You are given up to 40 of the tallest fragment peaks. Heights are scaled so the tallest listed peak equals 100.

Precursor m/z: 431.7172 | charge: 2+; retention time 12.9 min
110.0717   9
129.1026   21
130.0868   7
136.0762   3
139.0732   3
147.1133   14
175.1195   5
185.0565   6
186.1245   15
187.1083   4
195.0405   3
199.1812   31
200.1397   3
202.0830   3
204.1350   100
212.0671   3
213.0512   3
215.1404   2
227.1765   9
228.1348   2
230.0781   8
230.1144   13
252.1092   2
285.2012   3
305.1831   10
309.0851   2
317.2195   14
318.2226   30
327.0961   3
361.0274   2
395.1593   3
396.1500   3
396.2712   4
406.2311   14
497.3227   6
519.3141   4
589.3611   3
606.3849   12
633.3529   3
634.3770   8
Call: DNNITTGK
ID confidence: confident
Modifications: none
Elemental formula: C34H59N11O15
Explained intensity: 56%
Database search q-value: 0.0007
From protein: CTP synthase (Ctps, Q9VUL1)
Protein positions: 85-92
Neutral mass: 861.420 Da
Residues the ladder does not order: D1-N2
Assigned peaks:
110.0717   9 none
129.1026   21 y1-H2O
130.0868   7 y1-NH3
136.0762   3 none
139.0732   3 none
147.1133   14 y1
175.1195   5 none
185.0565   6 none
186.1245   15 y2-H2O
187.1083   4 y2-NH3
195.0405   3 none
199.1812   31 none
200.1397   3 internal NI-CO
202.0830   3 a2
204.1350   100 y2
212.0671   3 b2-H2O
213.0512   3 b2-NH3
215.1404   2 internal IT
227.1765   9 none
228.1348   2 internal NI
230.0781   8 b2
230.1144   13 none
252.1092   2 none
285.2012   3 none
305.1831   10 y3
309.0851   2 none
317.2195   14 none
318.2226   30 none
327.0961   3 b3-NH3
361.0274   2 none
395.1593   3 none
396.1500   3 none
396.2712   4 none
406.2311   14 y4
497.3227   6 none
519.3141   4 y5
589.3611   3 none
606.3849   12 none
633.3529   3 y6
634.3770   8 none

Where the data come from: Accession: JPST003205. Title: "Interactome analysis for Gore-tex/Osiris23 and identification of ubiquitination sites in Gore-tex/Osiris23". Sampled organism(s): Drosophila melanogaster. Recorded for this sample: strain: Schneider 2 (S2) cells; material: cultured cells; medium: Sf-900II serum-free medium. Digested with trypsin.